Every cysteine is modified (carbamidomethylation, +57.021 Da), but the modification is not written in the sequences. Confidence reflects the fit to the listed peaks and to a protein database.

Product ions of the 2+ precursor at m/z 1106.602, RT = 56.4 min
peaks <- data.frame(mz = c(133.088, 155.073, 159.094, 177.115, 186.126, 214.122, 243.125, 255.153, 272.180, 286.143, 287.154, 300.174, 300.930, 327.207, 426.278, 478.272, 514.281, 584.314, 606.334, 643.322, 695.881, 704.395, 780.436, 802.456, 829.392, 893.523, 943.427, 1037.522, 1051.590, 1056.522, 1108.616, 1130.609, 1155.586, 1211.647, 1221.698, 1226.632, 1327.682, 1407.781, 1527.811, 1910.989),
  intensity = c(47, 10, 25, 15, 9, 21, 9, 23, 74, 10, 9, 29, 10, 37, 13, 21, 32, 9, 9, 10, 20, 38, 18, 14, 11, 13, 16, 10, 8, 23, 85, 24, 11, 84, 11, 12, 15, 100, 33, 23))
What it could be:
1) NVLVSATPSNVPESLEIDISK: 0.85
Modified residues: none
Elemental formula: C96H162N24O35
Matched intensity: 19%
Backbone bonds with an ion: 6 of 20
From protein: Large ribosomal subunit protein bL25 (ctc, A0A1D2L6R4)
Residues: 125-145
Species: Brochothrix thermosphacta
Order taken from the database: N1-V2, S5-T7, P8-V11, P12-L15, E16-K21
Fragment assignments: a2 at 186.126, b2 at 214.122, int(TPS) at 286.143, b3 at 327.207, b4 at 426.278, y11-H2O++ at 606.334, y6 at 704.395, y10 at 1130.609, y14 at 1527.811

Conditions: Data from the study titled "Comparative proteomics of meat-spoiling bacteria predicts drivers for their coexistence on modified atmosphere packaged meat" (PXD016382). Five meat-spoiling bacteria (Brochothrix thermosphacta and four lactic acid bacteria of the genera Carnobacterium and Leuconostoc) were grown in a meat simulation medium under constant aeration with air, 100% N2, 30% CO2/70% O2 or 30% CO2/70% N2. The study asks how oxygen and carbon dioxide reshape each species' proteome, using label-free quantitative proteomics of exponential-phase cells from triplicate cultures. The digestion used trypsin. Instrument: Q Exactive HF-X; fragmentation: HCD.